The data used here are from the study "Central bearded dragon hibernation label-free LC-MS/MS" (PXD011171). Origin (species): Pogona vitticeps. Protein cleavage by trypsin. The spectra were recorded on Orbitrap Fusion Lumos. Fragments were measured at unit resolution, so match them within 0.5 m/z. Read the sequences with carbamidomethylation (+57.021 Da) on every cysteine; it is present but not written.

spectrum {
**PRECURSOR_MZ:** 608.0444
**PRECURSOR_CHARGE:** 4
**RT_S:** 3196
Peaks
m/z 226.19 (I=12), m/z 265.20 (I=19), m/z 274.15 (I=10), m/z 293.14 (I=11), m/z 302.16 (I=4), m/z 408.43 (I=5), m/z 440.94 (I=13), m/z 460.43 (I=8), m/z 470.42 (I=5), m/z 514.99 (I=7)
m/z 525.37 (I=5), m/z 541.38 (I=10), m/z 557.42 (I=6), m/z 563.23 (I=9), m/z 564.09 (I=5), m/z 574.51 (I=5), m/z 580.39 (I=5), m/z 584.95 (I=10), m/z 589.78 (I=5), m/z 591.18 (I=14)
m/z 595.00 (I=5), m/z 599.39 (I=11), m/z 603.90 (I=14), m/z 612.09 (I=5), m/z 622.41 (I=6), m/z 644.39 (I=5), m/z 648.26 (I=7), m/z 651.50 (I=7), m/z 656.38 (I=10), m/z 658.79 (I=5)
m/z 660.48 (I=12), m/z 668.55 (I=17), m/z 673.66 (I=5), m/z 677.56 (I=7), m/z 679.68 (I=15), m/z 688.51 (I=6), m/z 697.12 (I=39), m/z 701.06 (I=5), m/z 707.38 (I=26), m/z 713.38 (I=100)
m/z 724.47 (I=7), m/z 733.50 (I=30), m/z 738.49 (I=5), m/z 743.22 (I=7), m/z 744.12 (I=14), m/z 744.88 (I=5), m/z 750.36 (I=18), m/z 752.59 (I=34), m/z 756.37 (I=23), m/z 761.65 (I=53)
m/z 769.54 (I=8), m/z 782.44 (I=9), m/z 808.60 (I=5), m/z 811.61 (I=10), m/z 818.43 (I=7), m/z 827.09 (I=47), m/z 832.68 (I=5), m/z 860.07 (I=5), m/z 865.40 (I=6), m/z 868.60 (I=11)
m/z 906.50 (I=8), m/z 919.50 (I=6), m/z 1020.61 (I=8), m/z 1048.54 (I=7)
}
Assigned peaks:
a2 265.20
b2 293.14
y8^2 460.43
y15^3 541.38
y5-NH3 563.23
y5 580.39
parent-H2O^4 603.90
y6 651.50
y18^3 or b18-H2O^3 660.48
y19^3 679.68
y20^3 713.38
y13^2 733.50
b21^3 761.65
y7 782.44
y15^2 811.61
b8 865.40
y16^2 868.60
y8 919.50
y9 1048.54
Interpretation: YETGDKNGVGNFVEHMAFKGTK
Certainty: near certain, 99%
Runners-up: none in contention
Molecular formula: C107H161N29O34S | Share of listed intensity explained: 42% | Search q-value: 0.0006 | Organism: Pogona vitticeps | Neutral mass: 2428.148 Da